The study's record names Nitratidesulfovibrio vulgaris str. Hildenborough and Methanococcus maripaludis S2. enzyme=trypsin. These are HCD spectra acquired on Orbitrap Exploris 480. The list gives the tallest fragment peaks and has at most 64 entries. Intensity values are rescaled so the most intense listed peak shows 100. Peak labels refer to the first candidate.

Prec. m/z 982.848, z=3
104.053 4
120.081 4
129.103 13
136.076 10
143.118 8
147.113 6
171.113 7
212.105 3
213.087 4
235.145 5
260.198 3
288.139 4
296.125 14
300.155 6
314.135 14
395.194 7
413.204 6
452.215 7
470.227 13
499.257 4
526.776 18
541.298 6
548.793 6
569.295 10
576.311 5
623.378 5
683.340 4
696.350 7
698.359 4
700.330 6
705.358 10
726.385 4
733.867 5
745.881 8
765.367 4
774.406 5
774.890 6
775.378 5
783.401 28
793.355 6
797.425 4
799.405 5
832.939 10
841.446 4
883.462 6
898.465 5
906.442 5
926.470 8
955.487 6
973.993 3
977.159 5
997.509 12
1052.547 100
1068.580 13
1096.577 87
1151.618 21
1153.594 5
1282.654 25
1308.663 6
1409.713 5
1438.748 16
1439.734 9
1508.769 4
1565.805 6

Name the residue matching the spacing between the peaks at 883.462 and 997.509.
Gap of 114.047 observed, consistent with residue mass 114.043 for asparagine (N).

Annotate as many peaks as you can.
m/z 1052.55: y9
m/z 1096.58: b11
m/z 783.40: b16++
m/z 1282.65: y11
m/z 1151.62: y10
m/z 526.78: y9++
m/z 1438.75: y13
m/z 314.14: internal-PDT
m/z 296.13: internal-PDT-H2O
m/z 1068.58: a11
m/z 129.10: y1-H2O
m/z 470.23: internal-PDTVG
m/z 997.51: b10
m/z 569.30: internal-PDTVGV
m/z 136.08: imm Y
m/z 705.36: b14++
m/z 832.94: b17++
m/z 143.12: a2
m/z 745.88: b15-H2O++
m/z 696.35: b14-H2O++
m/z 171.11: b2
m/z 1308.66: b13
m/z 883.46: b9
m/z 1565.81: b16
m/z 413.20: internal-VPDT
m/z 774.89: b16-NH3++
m/z 955.49: y8
m/z 300.16: b3
m/z 548.79: b11++
m/z 147.11: y1
m/z 977.16: precursor-NH3+++
m/z 774.41: b16-H2O++
m/z 623.38: y5
m/z 576.31: y10++
m/z 898.47: b18++
m/z 1409.71: b14
m/z 841.45: y7
m/z 213.09: internal-PD
m/z 288.14: internal-GVM
m/z 499.26: b6
m/z 1508.77: b15
m/z 104.05: imm M
m/z 212.11: internal-PN
m/z 260.20: y2

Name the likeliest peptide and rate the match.
AVEAGADRINVPDTVGVMVPNSMSYLIK
How sure: 99%

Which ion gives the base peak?
m/z 1052.547 is due to y9, that is, the last 9 residues (PNSMSYLIK), charge 1+.

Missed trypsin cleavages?
1, on the C-terminal side of R8.

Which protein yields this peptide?
2-isopropylmalate synthase (leuA, Q6LYC8, Methanococcus maripaludis), residues 173 to 200.